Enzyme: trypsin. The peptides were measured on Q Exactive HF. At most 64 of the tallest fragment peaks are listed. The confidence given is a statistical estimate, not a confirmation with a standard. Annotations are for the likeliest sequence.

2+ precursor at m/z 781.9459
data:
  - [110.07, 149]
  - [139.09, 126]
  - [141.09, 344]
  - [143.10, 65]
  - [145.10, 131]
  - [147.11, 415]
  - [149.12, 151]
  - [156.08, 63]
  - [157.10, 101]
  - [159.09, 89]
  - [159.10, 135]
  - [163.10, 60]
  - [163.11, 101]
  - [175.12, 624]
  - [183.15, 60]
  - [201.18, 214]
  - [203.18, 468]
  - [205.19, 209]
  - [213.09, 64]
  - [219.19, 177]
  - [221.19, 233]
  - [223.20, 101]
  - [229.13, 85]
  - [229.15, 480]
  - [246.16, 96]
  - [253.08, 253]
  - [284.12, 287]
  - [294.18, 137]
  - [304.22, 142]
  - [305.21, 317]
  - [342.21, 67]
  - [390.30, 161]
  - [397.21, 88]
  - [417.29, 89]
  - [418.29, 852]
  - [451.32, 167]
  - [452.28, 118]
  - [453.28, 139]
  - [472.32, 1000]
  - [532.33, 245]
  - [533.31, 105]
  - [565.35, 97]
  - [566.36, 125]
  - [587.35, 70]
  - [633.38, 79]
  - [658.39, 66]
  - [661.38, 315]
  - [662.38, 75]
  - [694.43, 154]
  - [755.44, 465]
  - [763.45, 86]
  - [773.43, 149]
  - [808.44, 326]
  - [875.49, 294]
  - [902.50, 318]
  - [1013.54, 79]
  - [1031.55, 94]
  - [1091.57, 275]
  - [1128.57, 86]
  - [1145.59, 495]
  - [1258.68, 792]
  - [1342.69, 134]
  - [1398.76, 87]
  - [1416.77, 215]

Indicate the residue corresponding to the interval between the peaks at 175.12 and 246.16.
Gap of 71.04 observed, consistent with residue mass 71.04 for alanine (A).

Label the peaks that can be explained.
y1+ +R (175.12), y2+ +A (246.16), y4+ +LL (472.32), y5+ +D (587.35), y5++ (294.18), y6+ +A (658.39), y7+ +P (755.44), y8+ +F (902.50), y9+ +E (1031.55), y10+ +N (1145.59), b1+ +[+304.2054]-L (418.29), b2+ +N (532.33), b3+ +E (661.38), b4+ +F (808.44), b7+ +PAD (1091.57), y2-NH3+ (229.13), y3-NH3+ (342.21), y9-H2O+ (1013.54), y10-NH3+ (1128.57), a1+ (390.30), a3+ (633.38), precursor-NH3++ (773.43), PAD internal (284.12), PADL internal (397.21)

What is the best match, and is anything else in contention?
[+304.2054]-LNEFPADLLAR
Estimated probability: 99%